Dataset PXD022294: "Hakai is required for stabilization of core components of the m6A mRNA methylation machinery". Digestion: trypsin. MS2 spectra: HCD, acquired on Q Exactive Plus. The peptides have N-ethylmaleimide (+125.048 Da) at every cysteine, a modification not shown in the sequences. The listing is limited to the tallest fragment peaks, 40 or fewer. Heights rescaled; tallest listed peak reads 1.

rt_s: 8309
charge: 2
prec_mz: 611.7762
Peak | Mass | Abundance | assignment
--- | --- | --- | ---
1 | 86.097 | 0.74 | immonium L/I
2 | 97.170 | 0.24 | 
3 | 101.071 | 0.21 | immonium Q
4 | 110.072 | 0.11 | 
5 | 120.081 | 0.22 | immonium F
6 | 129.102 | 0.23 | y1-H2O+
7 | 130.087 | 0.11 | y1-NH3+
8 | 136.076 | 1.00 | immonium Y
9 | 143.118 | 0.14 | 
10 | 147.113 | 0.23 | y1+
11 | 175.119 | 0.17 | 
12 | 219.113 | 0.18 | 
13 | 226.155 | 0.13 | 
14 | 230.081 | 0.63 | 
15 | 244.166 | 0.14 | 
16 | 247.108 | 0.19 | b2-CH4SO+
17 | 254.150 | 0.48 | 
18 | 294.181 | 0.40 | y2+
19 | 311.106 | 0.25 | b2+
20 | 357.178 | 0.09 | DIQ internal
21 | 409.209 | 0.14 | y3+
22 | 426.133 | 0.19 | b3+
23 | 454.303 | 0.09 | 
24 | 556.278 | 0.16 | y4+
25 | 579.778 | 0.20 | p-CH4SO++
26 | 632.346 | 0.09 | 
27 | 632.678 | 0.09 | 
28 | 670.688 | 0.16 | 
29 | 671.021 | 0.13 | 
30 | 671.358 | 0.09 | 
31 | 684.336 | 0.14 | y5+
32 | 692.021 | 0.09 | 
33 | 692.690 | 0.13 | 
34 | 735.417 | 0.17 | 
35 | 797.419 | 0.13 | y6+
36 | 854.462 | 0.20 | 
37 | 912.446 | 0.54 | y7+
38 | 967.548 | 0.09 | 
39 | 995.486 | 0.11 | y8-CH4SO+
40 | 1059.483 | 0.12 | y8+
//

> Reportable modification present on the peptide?
Yes. To be listed: oxidation on M2.

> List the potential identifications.
#1 YM[+15.9949]DIQFDFK (99%)

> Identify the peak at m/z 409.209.
The identity of the m/z 409.209 peak is y3+: the last 3 residues (DFK), charge 1+.